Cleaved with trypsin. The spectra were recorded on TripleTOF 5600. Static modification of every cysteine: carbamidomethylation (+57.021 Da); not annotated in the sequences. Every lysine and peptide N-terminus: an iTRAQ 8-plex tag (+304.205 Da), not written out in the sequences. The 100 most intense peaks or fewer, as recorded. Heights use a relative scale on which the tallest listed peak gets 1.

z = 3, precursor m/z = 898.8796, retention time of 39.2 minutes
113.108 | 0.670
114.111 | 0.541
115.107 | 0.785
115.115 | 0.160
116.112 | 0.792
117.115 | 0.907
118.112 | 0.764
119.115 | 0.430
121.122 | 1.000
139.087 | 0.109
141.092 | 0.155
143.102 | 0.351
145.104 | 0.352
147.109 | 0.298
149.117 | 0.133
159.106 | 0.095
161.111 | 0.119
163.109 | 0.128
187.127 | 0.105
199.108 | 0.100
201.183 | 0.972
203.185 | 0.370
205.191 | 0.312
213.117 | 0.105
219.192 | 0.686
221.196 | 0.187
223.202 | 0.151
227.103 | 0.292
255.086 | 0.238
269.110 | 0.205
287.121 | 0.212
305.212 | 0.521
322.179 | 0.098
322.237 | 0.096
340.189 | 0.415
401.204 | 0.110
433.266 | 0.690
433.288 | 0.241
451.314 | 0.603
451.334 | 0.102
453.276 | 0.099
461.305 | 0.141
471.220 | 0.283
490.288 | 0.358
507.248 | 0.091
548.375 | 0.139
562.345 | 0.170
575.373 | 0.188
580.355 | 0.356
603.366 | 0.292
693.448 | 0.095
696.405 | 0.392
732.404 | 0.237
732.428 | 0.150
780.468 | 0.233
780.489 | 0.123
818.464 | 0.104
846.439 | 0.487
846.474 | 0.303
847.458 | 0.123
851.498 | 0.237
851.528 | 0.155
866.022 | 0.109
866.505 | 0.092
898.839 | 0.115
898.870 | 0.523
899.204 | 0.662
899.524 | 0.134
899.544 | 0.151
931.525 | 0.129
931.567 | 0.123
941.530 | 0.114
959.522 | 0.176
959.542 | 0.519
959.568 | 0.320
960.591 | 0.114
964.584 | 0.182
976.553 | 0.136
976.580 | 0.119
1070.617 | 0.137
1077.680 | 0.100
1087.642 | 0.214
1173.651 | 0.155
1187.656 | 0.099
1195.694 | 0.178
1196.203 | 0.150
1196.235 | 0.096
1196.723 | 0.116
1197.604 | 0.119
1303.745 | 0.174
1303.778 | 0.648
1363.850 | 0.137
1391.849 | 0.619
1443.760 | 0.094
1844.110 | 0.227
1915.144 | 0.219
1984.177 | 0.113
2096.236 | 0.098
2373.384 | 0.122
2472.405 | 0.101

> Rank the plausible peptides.
QGLENLKPELLASIEK
ID confidence: 99%

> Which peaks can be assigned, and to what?
113.11: reporter ion
114.11: reporter ion
115.11: reporter ion
115.12: reporter ion
116.11: reporter ion
117.12: reporter ion
118.11: reporter ion
119.12: reporter ion
121.12: reporter ion
305.21: intact tag
401.20: internal ASIE
433.27: b(1)
451.31: y(1)
490.29: b(2)
562.35: y(2)-18
575.37: a(3)
580.36: y(2)
603.37: b(3)
693.45: y(3)
732.43: b(4)
780.47: y(4)
818.46: a(5)
846.47: b(5)
851.53: y(5)
866.02: b(10)^2+
898.87: prec^3+
899.20: prec^3+ isotope
899.54: prec^3+ 2nd isotope
941.53: b(6)-18
959.54: b(6)
964.58: y(6)
1077.68: y(7)
1303.78: y(9)
1363.85: a(7)
1391.85: b(7)
1844.11: b(11)
1915.14: b(12)
1984.18: b(13)-18

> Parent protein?
Malate dehydrogenase (Ahy_B03g066347, A0A445A3S6), residues 323 to 338 (not unique: other genes encoding it, 1).